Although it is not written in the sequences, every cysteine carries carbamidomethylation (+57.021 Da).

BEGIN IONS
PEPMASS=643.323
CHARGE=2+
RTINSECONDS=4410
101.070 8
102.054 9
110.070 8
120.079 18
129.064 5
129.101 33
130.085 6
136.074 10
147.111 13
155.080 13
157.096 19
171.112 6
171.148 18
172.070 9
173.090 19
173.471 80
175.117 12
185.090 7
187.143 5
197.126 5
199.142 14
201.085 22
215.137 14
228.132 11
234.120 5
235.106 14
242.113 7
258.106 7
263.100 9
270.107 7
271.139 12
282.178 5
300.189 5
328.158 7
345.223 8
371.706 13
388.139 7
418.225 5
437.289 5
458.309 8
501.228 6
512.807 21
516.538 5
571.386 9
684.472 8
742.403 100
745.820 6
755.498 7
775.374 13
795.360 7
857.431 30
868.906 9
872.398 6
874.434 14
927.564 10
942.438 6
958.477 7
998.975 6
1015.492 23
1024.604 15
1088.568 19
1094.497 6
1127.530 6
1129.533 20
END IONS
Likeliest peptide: (+43.01)-LNGTDPEEVIR
Estimated confidence: strong
Theoretical neutral mass: 1284.6310 Da
Bonds covered: 6 of 10
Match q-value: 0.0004
Observed mass: 1284.631 Da
Residues the ladder does not order: P6-I10
Annotated peaks: 102.054 immonium E, 129.101 a1, 157.096 b1, 175.117 y1, 271.139 b2, 328.158 b3, 371.706 y6++, 388.139 internal-NGTD, 742.403 y6, 857.431 y7, 958.477 y8, 1015.492 y9, 1094.497 b10-NH3, 1129.533 y10

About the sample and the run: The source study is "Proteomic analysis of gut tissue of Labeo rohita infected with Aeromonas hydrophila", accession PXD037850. In terms of species, the sample is from Labeo rohita. Experimental condition: material: intestine tissue; treatment: vehicle (PBS injection); time: 48 hours post infection. The proteins underwent trypsin digestion. Setup: Orbitrap Fusion, HCD.